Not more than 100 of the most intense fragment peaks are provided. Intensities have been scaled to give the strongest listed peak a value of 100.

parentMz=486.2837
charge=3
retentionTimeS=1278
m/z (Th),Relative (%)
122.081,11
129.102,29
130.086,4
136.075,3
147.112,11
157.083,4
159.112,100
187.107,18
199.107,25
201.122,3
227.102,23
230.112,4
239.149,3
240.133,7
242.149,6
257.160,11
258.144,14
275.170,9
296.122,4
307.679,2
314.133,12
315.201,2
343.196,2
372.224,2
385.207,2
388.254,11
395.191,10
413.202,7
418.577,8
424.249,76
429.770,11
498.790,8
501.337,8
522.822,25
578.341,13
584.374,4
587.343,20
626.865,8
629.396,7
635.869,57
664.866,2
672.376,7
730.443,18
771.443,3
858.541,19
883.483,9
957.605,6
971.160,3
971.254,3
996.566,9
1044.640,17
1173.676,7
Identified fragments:
y1 +K 147.112
y2 +Q 275.170
y3 +L 388.254
y4 +L 501.337
y5 +Q 629.396
y5++ 315.201
y6 +T 730.443
y7 +K 858.541
y7++ 429.770
y8 +V 957.605
y9 +S 1044.640
y9++ 522.822
y10 +E 1173.676
y10++ 587.343
y11++ +P 635.869
y11+++ 424.249
b2 +SV 187.107
b4 +PE 413.202
y1-H2O 129.102
y1-NH3 130.086
y2-H2O 257.160
y2-NH3 258.144
y10-H2O++ 578.341
y11-H2O++ 626.865
b4-H2O 395.191
a2 159.112
a4 385.207
int(PE-CO) 199.107
int(PE) 227.102
int(TQ) 230.112
int(QL) 242.149
int(PES-H2O) 296.122
int(PES) 314.133
int(TQL) 343.196
Leading candidate: SVPESVKTQLLQK (99%)
Modified residues: none
Monoisotopic mass: 1455.8297 Da
Error: -0.3 ppm
Intensity explained: 87%
Backbone bonds with an ion: 11 of 12
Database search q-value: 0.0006
Neutral mass: 1455.829 Da

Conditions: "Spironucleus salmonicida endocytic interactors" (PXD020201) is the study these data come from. Derived from Spironucleus salmonicida. Sample details: extract: native anti-HA co-immunoprecipitation eluate. The proteins had been digested by trypsin. Spectrometer: Orbitrap Fusion Lumos.